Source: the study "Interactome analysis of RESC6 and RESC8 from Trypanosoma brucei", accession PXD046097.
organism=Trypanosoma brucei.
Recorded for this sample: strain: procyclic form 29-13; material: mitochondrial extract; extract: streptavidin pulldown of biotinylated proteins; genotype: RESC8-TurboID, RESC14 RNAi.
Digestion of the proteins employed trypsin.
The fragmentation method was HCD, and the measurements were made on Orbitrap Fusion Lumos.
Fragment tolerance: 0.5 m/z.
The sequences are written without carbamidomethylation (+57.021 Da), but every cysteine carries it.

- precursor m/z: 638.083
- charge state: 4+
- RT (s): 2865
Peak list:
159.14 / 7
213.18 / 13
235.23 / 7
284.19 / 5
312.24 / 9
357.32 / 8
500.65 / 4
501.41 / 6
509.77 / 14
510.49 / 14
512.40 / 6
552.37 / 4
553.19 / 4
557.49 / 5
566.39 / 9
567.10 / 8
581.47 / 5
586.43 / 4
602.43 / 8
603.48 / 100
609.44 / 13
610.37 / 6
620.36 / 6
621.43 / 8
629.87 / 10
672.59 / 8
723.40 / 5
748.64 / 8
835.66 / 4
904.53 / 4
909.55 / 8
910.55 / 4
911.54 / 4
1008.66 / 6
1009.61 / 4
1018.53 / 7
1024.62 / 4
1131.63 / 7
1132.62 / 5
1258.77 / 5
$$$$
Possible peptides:
  GHTVHVSGENLPDVVVWNPHVEK: 90%
PTMs: none
Explained intensity: 61%
Bond coverage: 9 of 22
Protein match: glucose-6-phosphate 1-epimerase (Tb04.2L9.540, Q581U5)
Residues: 222-244
Taxon: Trypanosoma brucei
Neutral mass: 2548.303 Da
Residues the ladder does not order: G1-E9, P12-D13, H20-K23
Explained peaks: 512.40: y4 | 609.44: y5 | 723.40: y6 | 909.55: y7 | 1008.66: y8 | 904.53: b9 | 1018.53: b10 | 509.77: b10^2 | 1131.63: b11 | 566.39: b11^2 | 672.59: b13^2 | 357.32: y3-H2O | 557.49: b11-H2O^2 | 603.48: a6 | 159.14: imm W | 610.37: y5 13C | 910.55: y7 13C | 1132.62: b11 13C